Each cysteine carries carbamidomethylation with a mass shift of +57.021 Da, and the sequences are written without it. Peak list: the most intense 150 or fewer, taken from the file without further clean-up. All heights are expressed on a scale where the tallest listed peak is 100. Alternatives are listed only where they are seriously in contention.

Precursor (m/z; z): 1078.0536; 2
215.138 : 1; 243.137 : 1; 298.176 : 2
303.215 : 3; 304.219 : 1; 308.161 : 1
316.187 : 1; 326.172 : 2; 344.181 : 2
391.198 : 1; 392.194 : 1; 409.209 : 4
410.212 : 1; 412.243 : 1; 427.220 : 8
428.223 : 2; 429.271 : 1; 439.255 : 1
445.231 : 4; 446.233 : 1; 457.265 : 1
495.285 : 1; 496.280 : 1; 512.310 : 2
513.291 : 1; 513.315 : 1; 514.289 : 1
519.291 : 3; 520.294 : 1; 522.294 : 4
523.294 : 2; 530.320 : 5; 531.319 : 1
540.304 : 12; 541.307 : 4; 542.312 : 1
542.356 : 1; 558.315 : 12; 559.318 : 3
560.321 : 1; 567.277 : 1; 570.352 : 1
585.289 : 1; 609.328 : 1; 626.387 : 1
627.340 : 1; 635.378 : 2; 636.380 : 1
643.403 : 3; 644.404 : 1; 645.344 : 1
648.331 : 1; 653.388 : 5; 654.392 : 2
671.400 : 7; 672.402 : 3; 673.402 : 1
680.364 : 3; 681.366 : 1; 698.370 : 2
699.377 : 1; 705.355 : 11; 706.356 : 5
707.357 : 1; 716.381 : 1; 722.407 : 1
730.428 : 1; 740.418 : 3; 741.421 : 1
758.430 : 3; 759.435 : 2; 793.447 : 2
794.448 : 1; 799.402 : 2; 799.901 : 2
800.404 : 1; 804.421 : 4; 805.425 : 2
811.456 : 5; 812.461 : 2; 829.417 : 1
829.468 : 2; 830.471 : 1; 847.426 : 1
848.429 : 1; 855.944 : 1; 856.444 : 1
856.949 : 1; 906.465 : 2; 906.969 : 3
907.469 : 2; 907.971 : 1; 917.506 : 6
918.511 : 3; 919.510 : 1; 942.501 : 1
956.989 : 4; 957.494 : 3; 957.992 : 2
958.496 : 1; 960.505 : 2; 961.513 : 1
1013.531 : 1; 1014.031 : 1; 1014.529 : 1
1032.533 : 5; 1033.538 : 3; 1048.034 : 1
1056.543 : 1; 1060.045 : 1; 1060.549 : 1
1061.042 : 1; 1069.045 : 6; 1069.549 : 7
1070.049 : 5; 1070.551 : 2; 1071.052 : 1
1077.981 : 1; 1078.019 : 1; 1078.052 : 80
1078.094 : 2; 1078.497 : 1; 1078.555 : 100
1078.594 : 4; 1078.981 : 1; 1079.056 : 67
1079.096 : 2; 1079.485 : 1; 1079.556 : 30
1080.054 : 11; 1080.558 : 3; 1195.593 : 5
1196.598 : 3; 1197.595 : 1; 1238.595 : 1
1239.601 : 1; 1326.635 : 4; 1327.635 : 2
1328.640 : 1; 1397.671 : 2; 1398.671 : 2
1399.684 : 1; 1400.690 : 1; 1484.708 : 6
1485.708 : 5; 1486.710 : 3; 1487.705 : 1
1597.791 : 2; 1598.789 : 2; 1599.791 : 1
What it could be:
- ELTTLISAMYDLVGETDRK (confidence 0.99)
Formula: C93H155N23O33S
Calculated monoisotopic mass: 2154.0878 Da
Mass error: +2.2 ppm
Explained intensity: 87%
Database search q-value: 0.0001
Protein match: EF-hand domain-containing protein (EDS130_LOCUS9148, A0A816ADS4)
Precursor neutral mass: 2154.093 Da
Peak assignments:
  215.138 a2
  243.137 b2
  303.215 y2
  304.219 y2+i
  316.187 a3
  326.172 b3-H2O
  344.181 b3
  427.220 b4-H2O
  428.223 b4-H2O+i
  429.271 internal LTTL
  445.231 b4
  446.233 b4+i
  519.291 y4
  520.294 y4+i
  530.320 a5
  531.319 a5+i
  540.304 b5-H2O
  541.307 b5-H2O+i
  542.312 b5-H2O+2i
  558.315 b5
  559.318 b5+i
  560.321 b5+2i
  643.403 a6
  644.404 a6+i
  648.331 y5
  653.388 b6-H2O
  654.392 b6-H2O+i
  671.400 b6
  672.402 b6+i
  673.402 b6+2i
  705.355 y6
  706.356 y6+i
  707.357 y6+2i
  740.418 b7-H2O
  741.421 b7-H2O+i
  758.430 b7
  759.435 b7+i
  799.402 y14²⁺
  799.901 y14²⁺+i
  800.404 y14²⁺+2i
  804.421 y7
  805.425 y7+i
  811.456 b8-H2O
  812.461 b8-H2O+i
  829.468 b8
  830.471 b8+i
  847.426 y15-NH3²⁺
  855.944 y15²⁺
  856.444 y15²⁺+i
  856.949 y15²⁺+2i
  906.465 y16²⁺
  906.969 y16²⁺+i
  907.469 y16²⁺+2i
  907.971 y16²⁺+3i
  917.506 y8
  918.511 y8+i
  919.510 y8+2i
  942.501 b9-H2O
  956.989 y17²⁺
  957.494 y17²⁺+i
  957.992 y17²⁺+2i
  958.496 y17²⁺+3i
  960.505 b9
  961.513 b9+i
  1013.531 y18²⁺
  1014.031 y18²⁺+i
  1014.529 y18²⁺+2i
  1032.533 y9
  1033.538 y9+i
  1069.045 prec-H2O²⁺
  1069.549 prec-H2O²⁺+i
  1070.049 prec-H2O²⁺+2i
  1070.551 prec-H2O²⁺+3i
  1078.052 prec²⁺
  1078.555 prec²⁺+i
  1079.056 prec²⁺+2i
  1079.556 prec²⁺+3i
  1195.593 y10
  1196.598 y10+i
  1197.595 y10+2i
  1238.595 b11
  1239.601 b11+i
  1326.635 y11
  1327.635 y11+i
  1328.640 y11+2i
  1397.671 y12
  1398.671 y12+i
  1399.684 y12+2i
  1400.690 y12+3i
  1484.708 y13
  1485.708 y13+i
  1486.710 y13+2i
  1487.705 y13+3i
  1597.791 y14
  1598.789 y14+i
  1599.791 y14+2i

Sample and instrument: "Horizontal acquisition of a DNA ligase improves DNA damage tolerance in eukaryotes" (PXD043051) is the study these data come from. The sample material stems from Adineta vaga. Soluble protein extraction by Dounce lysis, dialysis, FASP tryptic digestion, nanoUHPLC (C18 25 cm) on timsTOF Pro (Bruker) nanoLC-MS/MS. Sample details: material: whole animal soluble protein extract. Digested with trypsin. Data were collected on timsTOF Pro.